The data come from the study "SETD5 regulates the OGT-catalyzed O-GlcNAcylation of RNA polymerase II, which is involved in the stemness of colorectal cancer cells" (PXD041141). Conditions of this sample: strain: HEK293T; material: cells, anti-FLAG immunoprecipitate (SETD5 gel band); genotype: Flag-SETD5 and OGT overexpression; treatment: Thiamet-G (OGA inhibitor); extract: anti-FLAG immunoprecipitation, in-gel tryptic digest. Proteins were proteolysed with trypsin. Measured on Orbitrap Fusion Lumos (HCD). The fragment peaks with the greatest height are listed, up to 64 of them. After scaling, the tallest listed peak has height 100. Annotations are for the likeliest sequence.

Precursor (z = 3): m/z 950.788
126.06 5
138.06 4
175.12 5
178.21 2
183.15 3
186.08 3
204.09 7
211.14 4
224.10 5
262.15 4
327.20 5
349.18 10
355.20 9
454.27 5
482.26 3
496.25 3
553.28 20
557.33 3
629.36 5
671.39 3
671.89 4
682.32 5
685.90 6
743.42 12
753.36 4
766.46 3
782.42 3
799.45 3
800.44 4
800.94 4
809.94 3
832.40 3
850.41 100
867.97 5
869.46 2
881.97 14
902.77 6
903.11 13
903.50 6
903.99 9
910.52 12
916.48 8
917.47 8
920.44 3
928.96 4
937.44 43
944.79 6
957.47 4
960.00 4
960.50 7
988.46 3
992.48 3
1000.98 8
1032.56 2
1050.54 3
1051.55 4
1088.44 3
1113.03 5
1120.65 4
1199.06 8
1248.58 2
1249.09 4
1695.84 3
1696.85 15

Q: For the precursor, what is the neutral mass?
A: 2849.342 Da, calculated as (m/z − 1.00728) × 3.

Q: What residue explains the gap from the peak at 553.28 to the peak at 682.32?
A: It works out to 129.04, which fits glutamate (E) (residue mass 129.04).

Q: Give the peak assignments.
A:
y(1)+	175.12
PL-CO internal	183.15
PL internal	211.14
b(3)-H2O+	224.10
y(2)+	262.15
a(4)+	327.20
y(3)+	349.18
b(4)+	355.20
b(5)+	454.27
PLVGD internal	482.26
y(4)+	496.25
y(5)+	553.28
b(12)++	629.36
y(6)+	682.32
b(13)++	685.90
b(14)++	743.42
y(7)+	753.36
b(8)+	782.42
b(16)++	800.44
b(16)++ isotope	800.94
y(8)-H2O+	832.40
y(8)+	850.41
b(17)++	881.97
y(25)+++	902.77
y(25)+++ isotope	903.11
b(9)+	910.52
y(9)+	937.44
p-H2O+++	944.79
b(18)++	957.47
b(19)++	1000.98
y(10)+	1088.44
y(20)++	1113.03
b(11)+	1120.65
y(22)++	1199.06
y(23)++	1248.58
y(23)++ isotope	1249.09

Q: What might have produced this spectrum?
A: GSPLVGDRKPLHLDGGYC[Trioxidation]SPAEGFSSR
Posterior probability: 0.90